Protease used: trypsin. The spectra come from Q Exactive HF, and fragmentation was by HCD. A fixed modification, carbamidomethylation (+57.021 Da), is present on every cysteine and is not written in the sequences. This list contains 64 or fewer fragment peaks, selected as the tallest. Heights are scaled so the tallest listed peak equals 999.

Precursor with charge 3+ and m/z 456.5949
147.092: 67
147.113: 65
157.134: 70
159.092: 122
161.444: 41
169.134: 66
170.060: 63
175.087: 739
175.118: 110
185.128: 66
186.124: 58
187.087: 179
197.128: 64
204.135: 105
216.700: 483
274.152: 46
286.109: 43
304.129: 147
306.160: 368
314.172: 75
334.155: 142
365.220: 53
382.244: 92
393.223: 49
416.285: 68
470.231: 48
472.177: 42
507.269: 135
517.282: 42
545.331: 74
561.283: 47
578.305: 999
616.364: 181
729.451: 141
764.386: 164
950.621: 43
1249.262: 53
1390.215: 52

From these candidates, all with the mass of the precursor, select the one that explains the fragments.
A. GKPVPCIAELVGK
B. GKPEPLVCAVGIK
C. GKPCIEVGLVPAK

GKPVPCIAELVGK, option A. A count of matched b and y ions gives 8 for A, 3 for B and 2 for C.

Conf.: almost certain
Fragment ions:
- y1, 147.11
- y2, 204.14
- y4, 416.29
- y5, 545.33
- y6, 616.36
- y7, 729.45
- b2, 186.12
- b4, 382.24
- b4-NH3, 365.22